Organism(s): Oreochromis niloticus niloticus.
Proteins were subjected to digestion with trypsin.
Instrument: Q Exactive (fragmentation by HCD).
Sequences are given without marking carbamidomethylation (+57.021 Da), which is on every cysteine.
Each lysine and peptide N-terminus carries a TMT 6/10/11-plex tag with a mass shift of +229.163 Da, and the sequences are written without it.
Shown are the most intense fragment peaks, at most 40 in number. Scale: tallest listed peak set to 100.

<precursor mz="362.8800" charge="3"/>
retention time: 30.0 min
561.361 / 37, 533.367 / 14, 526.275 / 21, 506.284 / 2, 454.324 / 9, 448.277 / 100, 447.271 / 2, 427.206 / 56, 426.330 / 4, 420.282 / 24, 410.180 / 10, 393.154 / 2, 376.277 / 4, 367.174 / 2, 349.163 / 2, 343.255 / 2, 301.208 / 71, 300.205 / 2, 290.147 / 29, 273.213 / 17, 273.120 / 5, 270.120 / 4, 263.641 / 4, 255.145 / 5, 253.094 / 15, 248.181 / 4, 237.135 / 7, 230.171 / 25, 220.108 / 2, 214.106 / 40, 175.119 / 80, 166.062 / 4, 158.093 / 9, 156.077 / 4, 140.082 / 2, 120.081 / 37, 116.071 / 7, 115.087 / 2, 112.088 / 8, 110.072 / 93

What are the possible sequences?
AFLVHDR - 0.99

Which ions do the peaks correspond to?
175.119,y1
290.147,y2
427.206,y3
214.106,y3(2+)
526.275,y4
263.641,y4(2+)
301.208,b1
448.277,b2
561.361,b3
158.093,y1-NH3
273.120,y2-NH3
410.180,y3-NH3
273.213,a1
420.282,a2
533.367,a3
237.135,int VH
253.094,int HD
110.072,H immonium
112.088,R-NH3 immonium
120.081,F immonium
230.171,whole tag